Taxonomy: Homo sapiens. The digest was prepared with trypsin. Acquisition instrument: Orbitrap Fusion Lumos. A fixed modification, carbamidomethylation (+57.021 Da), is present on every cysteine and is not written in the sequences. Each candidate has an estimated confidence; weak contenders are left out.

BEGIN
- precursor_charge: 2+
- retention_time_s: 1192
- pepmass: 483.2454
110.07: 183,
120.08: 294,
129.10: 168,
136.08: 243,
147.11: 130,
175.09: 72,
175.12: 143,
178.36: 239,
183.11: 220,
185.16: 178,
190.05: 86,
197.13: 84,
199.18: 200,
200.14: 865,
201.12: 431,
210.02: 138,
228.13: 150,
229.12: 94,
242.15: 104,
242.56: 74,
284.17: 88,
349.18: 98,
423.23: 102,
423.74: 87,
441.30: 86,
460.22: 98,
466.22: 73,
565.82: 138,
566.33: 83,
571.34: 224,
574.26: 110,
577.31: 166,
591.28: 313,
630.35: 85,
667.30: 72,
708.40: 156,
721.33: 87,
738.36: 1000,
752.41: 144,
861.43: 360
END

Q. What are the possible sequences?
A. NLFNQW(ox)K, very likely

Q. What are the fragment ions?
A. 147.11: y1, 349.18: y2, 591.28: y4, 738.36: y5, 228.13: b2, 129.10: y1-H2O, 460.22: y3-NH3, 574.26: y4-NH3, 721.33: y5-NH3, 200.14: a2, 120.08: immonium F

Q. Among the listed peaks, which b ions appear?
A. b2.

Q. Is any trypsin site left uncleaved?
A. It has none.

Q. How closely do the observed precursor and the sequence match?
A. Calc. m/z 483.2456, error -0.4 ppm.